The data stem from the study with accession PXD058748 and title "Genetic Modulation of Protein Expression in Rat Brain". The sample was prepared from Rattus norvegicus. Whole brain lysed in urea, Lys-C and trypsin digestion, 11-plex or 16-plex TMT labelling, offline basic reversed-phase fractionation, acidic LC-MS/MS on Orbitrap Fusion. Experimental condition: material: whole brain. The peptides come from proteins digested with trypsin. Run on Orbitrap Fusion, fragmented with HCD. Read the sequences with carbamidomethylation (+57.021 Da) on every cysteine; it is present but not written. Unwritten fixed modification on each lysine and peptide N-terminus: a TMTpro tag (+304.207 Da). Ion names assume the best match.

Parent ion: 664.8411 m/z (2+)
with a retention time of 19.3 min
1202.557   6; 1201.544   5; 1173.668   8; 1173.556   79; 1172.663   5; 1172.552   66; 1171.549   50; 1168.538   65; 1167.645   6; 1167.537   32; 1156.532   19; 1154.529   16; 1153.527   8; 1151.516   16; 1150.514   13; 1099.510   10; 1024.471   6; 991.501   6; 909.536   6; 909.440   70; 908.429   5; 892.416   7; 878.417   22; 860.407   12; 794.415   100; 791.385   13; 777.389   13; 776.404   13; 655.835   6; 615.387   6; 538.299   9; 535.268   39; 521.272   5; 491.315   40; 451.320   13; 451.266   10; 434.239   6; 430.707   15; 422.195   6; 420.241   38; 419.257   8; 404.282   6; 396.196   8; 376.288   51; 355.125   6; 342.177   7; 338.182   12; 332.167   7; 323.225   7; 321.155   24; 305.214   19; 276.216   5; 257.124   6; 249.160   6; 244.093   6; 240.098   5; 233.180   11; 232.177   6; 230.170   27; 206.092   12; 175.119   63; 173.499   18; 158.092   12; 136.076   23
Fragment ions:
m/z 794.415: y6
m/z 909.440: y7
m/z 175.119: y1
m/z 535.268: b2
m/z 420.241: b1
m/z 321.155: y2-NH3
m/z 136.076: Imm-Y
m/z 878.417: b5
m/z 305.214: cleaved tag
m/z 776.404: y6-H2O
m/z 791.385: b4
m/z 777.389: y6-NH3
m/z 860.407: b5-H2O
m/z 338.182: y2
m/z 158.092: y1-NH3
m/z 451.266: y3
m/z 538.299: y4
m/z 892.416: y7-NH3
m/z 244.093: internal DQ
m/z 655.835: parent-H2O 2+
m/z 991.501: b6
m/z 434.239: y3-NH3
m/z 257.124: internal QQ
m/z 521.272: y4-NH3
Peptide matches:
  DDQQSLYR: confident, 99%
PTMs: only the fixed ones; Formula: C50[13C]7H90N14[15N]2O20; Precursor error: -1.2 ppm; Explained intensity: 44%; Backbone bonds with an ion: 6 of 7; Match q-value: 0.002; Precursor neutral mass: 1327.668 Da; Residues the ladder does not order: none